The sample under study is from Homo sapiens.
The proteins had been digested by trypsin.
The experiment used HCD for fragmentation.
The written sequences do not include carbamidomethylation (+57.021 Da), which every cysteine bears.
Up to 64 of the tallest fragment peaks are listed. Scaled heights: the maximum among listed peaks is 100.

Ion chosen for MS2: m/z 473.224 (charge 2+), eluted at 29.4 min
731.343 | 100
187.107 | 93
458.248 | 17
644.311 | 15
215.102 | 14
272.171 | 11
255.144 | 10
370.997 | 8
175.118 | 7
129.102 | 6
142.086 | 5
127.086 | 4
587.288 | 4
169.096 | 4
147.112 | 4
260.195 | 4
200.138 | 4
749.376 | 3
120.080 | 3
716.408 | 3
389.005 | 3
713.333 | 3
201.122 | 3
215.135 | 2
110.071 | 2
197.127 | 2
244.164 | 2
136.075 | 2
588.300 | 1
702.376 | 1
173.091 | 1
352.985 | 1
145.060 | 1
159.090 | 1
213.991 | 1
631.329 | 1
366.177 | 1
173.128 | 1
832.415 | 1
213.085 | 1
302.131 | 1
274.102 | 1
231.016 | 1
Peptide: DVSGEWPR (99%)
Mods: none | Molecular formula: C41H60N12O14 | Theoretical neutral mass: 944.4352 Da | Backbone bonds with an ion: 6 of 7 | Order not fixed by the main ion series: D1-V2
Fragment matches: y1 175.118 | y2 272.171 | y3 458.248 | y4 587.288 | y5 644.311 | y6 731.343 | y6^2 366.177 | b2 215.102 | b3 302.131 | y2-17 255.144 | y6-18 713.333 | a2 187.107 | internal SG 145.060 | internal SGE 274.102 | W immonium 159.090